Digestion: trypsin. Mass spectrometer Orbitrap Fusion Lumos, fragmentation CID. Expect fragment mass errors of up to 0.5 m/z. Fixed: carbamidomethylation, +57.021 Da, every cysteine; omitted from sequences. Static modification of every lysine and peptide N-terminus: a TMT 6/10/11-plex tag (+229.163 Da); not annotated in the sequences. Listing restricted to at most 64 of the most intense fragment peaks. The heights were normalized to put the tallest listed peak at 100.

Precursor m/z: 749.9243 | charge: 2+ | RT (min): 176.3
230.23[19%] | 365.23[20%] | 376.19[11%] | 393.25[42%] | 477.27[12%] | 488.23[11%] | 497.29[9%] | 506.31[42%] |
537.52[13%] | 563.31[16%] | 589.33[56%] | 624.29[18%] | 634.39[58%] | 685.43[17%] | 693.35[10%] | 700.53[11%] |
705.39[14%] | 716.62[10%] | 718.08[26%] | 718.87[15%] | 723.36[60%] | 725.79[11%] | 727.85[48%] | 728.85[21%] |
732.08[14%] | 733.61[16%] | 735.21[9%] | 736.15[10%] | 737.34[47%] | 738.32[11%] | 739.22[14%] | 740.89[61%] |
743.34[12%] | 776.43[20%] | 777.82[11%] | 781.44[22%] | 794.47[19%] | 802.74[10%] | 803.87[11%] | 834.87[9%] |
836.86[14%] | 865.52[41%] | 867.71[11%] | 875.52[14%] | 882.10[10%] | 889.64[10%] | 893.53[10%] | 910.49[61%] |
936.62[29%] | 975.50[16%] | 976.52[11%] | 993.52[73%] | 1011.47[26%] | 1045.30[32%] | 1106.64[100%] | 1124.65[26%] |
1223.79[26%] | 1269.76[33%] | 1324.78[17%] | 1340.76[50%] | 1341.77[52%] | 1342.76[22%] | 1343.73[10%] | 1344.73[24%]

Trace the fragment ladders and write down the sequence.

The precursor, m/z 749.9243 with charge state 2+, has neutral mass 1497.834 Da.

y ladder (C-terminus first), start = water + proton (19.018):
y? 589.33: +570.31 = unidentified residues
y? 865.52: +276.19 = possibly E + F, or E + M(+15.99), or L/I + Y
y? 993.52: +128.00 = Q
y? 1106.64: +113.12 = L/I
Spacing between the final y ion and MH+: 392.20 = Y with the terminal +229.16

b series | from N-terminus | start H+ (1.007):
b1 393.25: +392.24 = Y with the terminal +229.16
b2 506.31: +113.06 = L/I
b3 634.39: +128.08 = Q
b4 781.44: +147.05 = F
b5 910.49: +129.05 = E
b6 1011.47: +100.98 = T
b7 1124.65: +113.18 = L/I
b8 1223.79: +99.14 = V
b9 1324.78: +100.99 = T
From the last b ion to the whole peptide (MH+, less water): 156.05 = R

So the match is YIQFETLVTR, and its mass works out to 1497.839 Da. The ladders do not distinguish L from I.

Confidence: very strong
Assignments:
ion	m/z
y9	1106.64
y8	993.52
prec-H2O^2	740.89
b5	910.49
b3	634.39
y5	589.33
b1	393.25
b2	506.31
y7	865.52
b7	1124.65
b6	1011.47
b8	1223.79
b4	781.44
a1	365.23
b9	1324.78
y8-H2O	975.50
y4 or b2-H2O	488.23
b5-NH3	893.53
y8^2	497.29